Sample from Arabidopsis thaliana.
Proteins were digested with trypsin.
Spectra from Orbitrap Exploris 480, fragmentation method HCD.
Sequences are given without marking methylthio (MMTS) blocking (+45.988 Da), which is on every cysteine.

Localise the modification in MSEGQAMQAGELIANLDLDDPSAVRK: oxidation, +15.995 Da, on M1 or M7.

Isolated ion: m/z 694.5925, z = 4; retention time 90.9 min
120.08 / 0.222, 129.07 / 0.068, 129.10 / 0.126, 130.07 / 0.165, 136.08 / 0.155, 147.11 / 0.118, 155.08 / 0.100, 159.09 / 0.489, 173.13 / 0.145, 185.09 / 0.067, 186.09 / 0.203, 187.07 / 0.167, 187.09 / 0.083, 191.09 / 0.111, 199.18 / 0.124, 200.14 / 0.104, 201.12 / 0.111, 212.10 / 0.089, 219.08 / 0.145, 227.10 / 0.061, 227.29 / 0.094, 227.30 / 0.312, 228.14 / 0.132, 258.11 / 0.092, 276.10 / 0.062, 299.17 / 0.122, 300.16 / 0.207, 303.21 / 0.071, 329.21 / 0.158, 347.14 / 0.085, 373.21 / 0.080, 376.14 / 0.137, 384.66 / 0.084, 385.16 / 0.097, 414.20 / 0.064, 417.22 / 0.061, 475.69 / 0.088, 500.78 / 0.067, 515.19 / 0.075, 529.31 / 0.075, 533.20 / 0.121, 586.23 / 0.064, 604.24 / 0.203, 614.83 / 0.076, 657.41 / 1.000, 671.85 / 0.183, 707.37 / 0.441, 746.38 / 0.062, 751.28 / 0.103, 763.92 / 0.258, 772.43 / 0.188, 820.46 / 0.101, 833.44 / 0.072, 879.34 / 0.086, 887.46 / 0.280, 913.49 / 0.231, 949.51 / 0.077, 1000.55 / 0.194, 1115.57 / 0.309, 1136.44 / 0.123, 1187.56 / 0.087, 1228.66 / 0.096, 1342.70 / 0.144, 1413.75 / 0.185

Putting the modification on M7 matches b2 at 219.08, b5 at 533.20 and b6 at 604.24; putting it on M1 does not. The peptide is MSEGQAM(ox)QAGELIANLDLDDPSAVRK; the site is M7.

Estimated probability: 90%
Identified fragments: {"657.41": "y6", "707.37": "y13 2+", "1115.57": "y10", "887.46": "y8", "763.92": "y14 2+", "913.49": "y17 2+", "300.16": "int(GEL)", "604.24": "b6", "186.09": "int(GQ)", "1000.55": "y9", "772.43": "y7", "1413.75": "y13", "671.85": "y12 2+", "187.07": "int(EG)", "329.21": "y6 2+", "219.08": "b2", "1342.70": "y12", "228.14": "int(NL)", "129.10": "y1-H2O", "1136.44": "b11", "299.17": "int(IAN)", "533.20": "b5", "147.11": "y1", "191.09": "a2", "200.14": "int(NL-CO)", "751.28": "b7", "820.46": "y15 2+", "1228.66": "y11", "258.11": "int(AGE)", "879.34": "b8", "347.14": "int(QAM(ox))", "614.83": "y11 2+", "515.19": "b5-H2O", "303.21": "y2", "129.07": "int(AG)", "500.78": "y9 2+", "185.09": "int(PS)", "414.20": "int(ANLD)", "586.23": "b6-H2O", "276.10": "int(M(ox)Q)"}